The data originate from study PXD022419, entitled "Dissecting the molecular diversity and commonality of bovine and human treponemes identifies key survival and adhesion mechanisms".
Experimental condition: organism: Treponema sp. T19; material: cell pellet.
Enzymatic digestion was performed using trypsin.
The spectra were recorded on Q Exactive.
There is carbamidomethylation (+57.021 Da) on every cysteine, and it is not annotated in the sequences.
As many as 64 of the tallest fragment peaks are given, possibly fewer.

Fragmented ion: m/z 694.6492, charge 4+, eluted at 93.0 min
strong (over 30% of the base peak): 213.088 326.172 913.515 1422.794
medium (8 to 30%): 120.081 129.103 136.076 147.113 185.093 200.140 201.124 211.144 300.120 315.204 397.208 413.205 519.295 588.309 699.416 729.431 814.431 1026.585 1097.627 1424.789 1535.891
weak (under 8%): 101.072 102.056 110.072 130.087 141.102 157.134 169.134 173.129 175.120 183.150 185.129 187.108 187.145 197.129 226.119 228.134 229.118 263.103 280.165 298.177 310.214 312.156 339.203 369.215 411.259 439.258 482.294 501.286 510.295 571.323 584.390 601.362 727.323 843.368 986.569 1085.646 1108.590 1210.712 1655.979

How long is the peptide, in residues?
The peptide has 25 residues.

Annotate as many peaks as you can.
147.113 y1; 315.204 y3; 584.390 y5; 699.416 y6; 814.431 y7; 913.515 y8; 1026.585 y9; 1097.627 y10; 1210.712 y11; 1422.794 y13; 1535.891 y14; 228.134 b2; 519.295 b4; 729.431 b6; 129.103 y1-H2O; 130.087 y1-NH3; 201.124 y2-NH3; 298.177 y3-NH3; 411.259 y4-NH3; 339.203 b3-NH3; 501.286 b4-H2O; 200.140 a2; 157.134 internal IA-CO; 183.150 internal PL-CO; 185.093 internal SP; 185.129 internal IA; 187.108 internal VS; 211.144 internal PL; 213.088 internal PD; 229.118 internal DI; 300.120 internal SPD; 310.214 internal PLV; 326.172 internal PDI; 397.208 internal PDIA; 413.205 internal SPDI; 439.258 internal PDII; 510.295 internal PDIAI; 136.076 imm(Y)

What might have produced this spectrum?
1) NIKYPLVSPDIIPDIAIVDDRIPAK, near certain, 99%

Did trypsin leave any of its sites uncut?
Cleavage did not occur after K3 and R21; the total is 2.